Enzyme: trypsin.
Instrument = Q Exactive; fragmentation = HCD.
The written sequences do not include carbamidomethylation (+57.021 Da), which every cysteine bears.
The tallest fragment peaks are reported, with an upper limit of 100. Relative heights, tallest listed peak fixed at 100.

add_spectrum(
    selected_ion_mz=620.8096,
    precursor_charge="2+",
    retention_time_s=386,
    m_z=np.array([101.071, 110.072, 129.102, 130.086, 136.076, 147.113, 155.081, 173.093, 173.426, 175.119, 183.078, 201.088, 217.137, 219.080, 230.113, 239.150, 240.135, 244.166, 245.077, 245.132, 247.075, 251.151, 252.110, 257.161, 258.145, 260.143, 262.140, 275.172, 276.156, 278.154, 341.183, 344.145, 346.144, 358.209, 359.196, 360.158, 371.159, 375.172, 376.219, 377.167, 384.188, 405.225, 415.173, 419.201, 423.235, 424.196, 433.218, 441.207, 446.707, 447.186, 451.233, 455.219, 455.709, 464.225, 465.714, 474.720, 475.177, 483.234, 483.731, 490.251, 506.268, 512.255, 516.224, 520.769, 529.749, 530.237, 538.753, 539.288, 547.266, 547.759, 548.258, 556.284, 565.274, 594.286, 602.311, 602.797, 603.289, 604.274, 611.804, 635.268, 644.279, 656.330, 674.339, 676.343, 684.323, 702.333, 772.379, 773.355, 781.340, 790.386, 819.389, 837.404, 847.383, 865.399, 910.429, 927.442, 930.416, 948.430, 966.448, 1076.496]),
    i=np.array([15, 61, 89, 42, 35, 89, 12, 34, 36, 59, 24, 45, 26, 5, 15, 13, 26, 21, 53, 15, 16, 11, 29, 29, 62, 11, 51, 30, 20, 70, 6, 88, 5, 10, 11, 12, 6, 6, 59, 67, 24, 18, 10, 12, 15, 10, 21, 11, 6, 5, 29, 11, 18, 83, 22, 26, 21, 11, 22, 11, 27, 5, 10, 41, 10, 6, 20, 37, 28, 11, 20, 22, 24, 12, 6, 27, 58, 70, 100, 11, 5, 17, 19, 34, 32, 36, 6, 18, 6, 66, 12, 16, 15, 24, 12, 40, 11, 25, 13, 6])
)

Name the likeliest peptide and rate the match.
EALHNHYTQK (secure, 99%)

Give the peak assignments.
101.071 is immonium Q, 110.072 is immonium H, 129.102 is y1-H2O, 130.086 is y1-NH3, 136.076 is immonium Y, 147.113 is y1, 173.093 is a2, 183.078 is b2-H2O, 201.088 is b2, 230.113 is int(TQ), 251.151 is int(LH), 252.110 is int(HN), 257.161 is y2-H2O, 258.145 is y2-NH3, 275.172 is y2, 358.209 is y3-H2O, 359.196 is y3-NH3, 376.219 is y3, 415.173 is int(NHY), 423.235 is a4, 424.196 is b7-H2O++, 433.218 is b4-H2O, 451.233 is b4, 455.219 is y7-H2O++, 455.709 is y7-NH3++, 464.225 is y7++, 474.720 is b8-H2O++, 483.731 is b8++, 512.255 is y8-NH3++, 516.224 is int(NHYT), 520.769 is y8++, 530.237 is int(HYTQ), 538.753 is b9-H2O++, 539.288 is y4, 547.266 is b5-H2O, 547.759 is b9++, 556.284 is y9++, 565.274 is b5, 611.804 is prec-H2O++, 674.339 is a6, 676.343 is y5, 684.323 is b6-H2O, 702.333 is b6, 772.379 is y6-H2O, 773.355 is y6-NH3, 790.386 is y6, 837.404 is a7, 847.383 is b7-H2O, 865.399 is b7, 910.429 is y7-NH3, 927.442 is y7, 948.430 is b8-H2O, 966.448 is b8, 1076.496 is b9-H2O

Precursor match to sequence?
By calculation the m/z is 620.8071, which means an error of +4.0 ppm.